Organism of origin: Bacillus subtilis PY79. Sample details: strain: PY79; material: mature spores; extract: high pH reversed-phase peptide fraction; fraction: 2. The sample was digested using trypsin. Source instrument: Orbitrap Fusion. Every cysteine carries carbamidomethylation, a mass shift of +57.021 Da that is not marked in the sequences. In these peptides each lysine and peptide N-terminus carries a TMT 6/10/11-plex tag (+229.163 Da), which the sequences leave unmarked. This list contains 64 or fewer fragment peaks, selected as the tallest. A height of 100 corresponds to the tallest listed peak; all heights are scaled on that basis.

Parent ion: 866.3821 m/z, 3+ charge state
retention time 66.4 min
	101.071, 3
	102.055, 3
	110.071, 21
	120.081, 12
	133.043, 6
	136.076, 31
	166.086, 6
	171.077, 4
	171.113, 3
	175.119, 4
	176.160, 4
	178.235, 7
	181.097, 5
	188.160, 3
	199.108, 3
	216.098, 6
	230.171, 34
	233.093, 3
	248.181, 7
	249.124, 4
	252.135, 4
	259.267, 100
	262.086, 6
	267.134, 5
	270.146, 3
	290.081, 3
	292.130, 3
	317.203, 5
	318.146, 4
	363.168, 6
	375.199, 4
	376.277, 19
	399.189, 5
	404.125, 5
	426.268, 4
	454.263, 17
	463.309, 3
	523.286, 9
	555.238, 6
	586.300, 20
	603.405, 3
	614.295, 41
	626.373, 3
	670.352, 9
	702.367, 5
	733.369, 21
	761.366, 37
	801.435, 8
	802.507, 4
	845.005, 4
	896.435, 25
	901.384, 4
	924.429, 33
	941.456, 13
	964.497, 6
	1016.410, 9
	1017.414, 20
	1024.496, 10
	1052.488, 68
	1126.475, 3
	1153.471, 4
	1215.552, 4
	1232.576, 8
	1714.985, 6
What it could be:
  SHCFYQPTAETCENVYNTF, probability 0.90
PTMs: only the fixed ones | Formula: C111[13C]4H162N27[15N]O37S2 | Monoisotopic mass: 2596.1202 Da | Error: +1.7 ppm | Share of listed intensity explained: 62% | Cleavages seen: 8 of 18 | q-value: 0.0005 | From protein: Cell wall hydrolase CwlJ (cwlJ, P42249) | Residues: 124-142 | Organism: Bacillus subtilis | Precursor neutral mass: 2596.124 Da
Fragment annotation: 101.07 -> Imm-Q, 102.06 -> Imm-E, 110.07 -> Imm-H, 120.08 -> Imm-F, 133.04 -> Imm-C(cam), 136.08 -> Imm-Y, 166.09 -> y1, 171.11 -> int. PT-CO, 181.10 -> int. PT-H2O, 199.11 -> int. PT, 216.10 -> int. NT, 230.17 -> intact tag, 249.12 -> y2-H2O, 252.14 -> int. PTA-H2O, 262.09 -> int. TC, 267.13 -> y2, 270.15 -> int. PTA, 290.08 -> int. CE, 292.13 -> int. YQ, 317.20 -> b1, 363.17 -> y3-H2O, 399.19 -> int. PTAE, 404.13 -> int. CEN, 426.27 -> a2, 454.26 -> b2, 586.30 -> a3, 614.30 -> b3, 733.37 -> a4, 761.37 -> b4, 896.44 -> a5, 924.43 -> b5, 1024.50 -> a6, 1052.49 -> b6, 1232.58 -> b8-H2O